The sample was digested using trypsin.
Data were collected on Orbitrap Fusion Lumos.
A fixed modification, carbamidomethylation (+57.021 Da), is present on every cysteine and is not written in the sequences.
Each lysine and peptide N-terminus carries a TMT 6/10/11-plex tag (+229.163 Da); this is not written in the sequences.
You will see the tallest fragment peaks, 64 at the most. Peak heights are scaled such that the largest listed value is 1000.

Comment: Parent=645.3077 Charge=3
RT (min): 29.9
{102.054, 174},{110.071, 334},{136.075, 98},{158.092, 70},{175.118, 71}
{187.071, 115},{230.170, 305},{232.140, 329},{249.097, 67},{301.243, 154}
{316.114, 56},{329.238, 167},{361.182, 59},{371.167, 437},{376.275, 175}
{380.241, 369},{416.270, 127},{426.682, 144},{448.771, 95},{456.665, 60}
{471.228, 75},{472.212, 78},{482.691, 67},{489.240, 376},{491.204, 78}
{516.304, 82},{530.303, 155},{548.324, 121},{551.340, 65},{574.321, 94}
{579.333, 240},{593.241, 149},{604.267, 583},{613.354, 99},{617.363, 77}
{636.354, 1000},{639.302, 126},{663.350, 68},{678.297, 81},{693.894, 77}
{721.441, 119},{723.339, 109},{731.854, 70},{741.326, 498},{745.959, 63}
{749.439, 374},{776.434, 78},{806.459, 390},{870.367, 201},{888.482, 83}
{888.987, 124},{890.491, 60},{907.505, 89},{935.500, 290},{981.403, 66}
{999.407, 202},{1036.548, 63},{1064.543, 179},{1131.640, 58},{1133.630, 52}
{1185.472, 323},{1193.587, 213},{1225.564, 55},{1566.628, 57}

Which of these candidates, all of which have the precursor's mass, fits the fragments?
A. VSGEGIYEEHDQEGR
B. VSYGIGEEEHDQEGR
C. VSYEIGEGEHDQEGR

Choice B (VSYGIGEEEHDQEGR). The b and y ion matches total 15 for A, 22 for B and 15 for C.

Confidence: almost certain
Peak annotations: 102.054 -> imm(E) | 110.071 -> imm(H) | 136.075 -> imm(Y) | 158.092 -> y1-NH3 | 175.118 -> y1 | 187.071 -> internal GE | 230.170 -> tag ion | 232.140 -> y2 | 301.243 -> a1 | 316.114 -> internal GEE | 329.238 -> b1 | 361.182 -> y3 | 371.167 -> y6++ | 416.270 -> b2 | 426.682 -> y7-H2O++ | 471.228 -> y4-H2O | 472.212 -> y4-NH3 | 489.240 -> y4 | 491.204 -> y8-H2O++ | 551.340 -> a3 | 579.333 -> b3 | 593.241 -> y10++ | 604.267 -> y5 | 636.354 -> b4 | 639.302 -> prec-H2O+++ | 678.297 -> y12++ | 721.441 -> a5 | 723.339 -> b11++ | 741.326 -> y6 | 749.439 -> b5 | 806.459 -> b6 | 870.367 -> y7 | 907.505 -> a7 | 935.500 -> b7 | 981.403 -> y8-H2O | 999.407 -> y8 | 1036.548 -> a8 | 1064.543 -> b8 | 1185.472 -> y10 | 1193.587 -> b9